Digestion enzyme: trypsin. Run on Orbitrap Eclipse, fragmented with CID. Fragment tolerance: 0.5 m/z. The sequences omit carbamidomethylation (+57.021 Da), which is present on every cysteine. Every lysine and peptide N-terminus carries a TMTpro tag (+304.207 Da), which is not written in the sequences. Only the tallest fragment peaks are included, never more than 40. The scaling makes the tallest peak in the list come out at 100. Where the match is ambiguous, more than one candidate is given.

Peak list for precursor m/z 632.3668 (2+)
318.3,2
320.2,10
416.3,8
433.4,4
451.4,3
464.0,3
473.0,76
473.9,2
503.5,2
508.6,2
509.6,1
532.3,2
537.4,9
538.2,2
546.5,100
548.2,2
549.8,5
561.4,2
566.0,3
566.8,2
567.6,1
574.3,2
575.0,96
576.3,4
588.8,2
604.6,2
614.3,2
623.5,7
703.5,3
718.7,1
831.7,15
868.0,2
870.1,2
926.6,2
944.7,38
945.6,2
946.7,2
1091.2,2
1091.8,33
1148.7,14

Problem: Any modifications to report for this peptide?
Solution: None to report.

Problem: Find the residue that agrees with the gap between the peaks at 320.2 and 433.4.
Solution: The residue matching the gap of 113.2 is leucine or isoleucine (L/I), residue mass 113.1.

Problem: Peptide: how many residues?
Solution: Residues: 9.

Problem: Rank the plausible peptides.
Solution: VVAEQLFGP (0.99)

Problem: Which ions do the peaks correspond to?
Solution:
- 320.2: y3
- 433.4: y4
- 561.4: y5
- 503.5: b2
- 703.5: b4
- 831.7: b5
- 944.7: b6
- 1091.8: b7
- 1148.7: b8
- 926.6: b6-H2O
- 546.5: a3
- 416.3: y4-NH3 or b5²⁺
- 623.5: p-H2O²⁺
- 945.6: b6 isotope